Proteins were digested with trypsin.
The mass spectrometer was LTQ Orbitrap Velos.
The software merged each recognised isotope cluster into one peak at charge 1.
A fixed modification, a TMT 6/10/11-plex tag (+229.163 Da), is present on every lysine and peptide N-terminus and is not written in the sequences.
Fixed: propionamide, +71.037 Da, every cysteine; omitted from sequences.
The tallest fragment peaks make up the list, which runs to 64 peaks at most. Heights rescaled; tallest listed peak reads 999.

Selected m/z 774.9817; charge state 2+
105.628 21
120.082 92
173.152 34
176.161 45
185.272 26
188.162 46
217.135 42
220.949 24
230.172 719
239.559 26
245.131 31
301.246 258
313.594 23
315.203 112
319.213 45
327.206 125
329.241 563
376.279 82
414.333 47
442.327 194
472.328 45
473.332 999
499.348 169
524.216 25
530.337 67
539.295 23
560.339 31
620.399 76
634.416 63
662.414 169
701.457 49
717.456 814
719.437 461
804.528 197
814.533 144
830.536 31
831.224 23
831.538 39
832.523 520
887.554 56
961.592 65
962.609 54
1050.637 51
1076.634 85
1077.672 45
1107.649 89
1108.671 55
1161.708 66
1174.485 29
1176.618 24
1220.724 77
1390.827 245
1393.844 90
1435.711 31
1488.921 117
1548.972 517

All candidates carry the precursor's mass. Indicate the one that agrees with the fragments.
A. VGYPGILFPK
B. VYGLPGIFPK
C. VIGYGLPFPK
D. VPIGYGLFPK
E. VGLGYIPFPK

Which one? C, VIGYGLPFPK. Matched b and y fragment ions: 6 for A, 8 for B, 16 for C, 6 for D and 12 for E.

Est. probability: 99%
Marked peaks: 120.082 Imm-F; 217.135 int(PF-CO); 230.172 whole tag; 245.131 int(PF); 301.246 a1+; 329.241 b1+; 376.279 y1+; 414.333 a2+; 442.327 b2+; 473.332 y2+; 499.348 b3+; 620.399 y3+; 634.416 a4+; 662.414 b4+; 717.456 y4+; 719.437 b5+; 804.528 a6+; 830.536 y5+; 832.523 b6+; 887.554 y6+; 1050.637 y7+; 1076.634 b8+; 1107.649 y8+; 1220.724 y9+; 1548.972 precursor+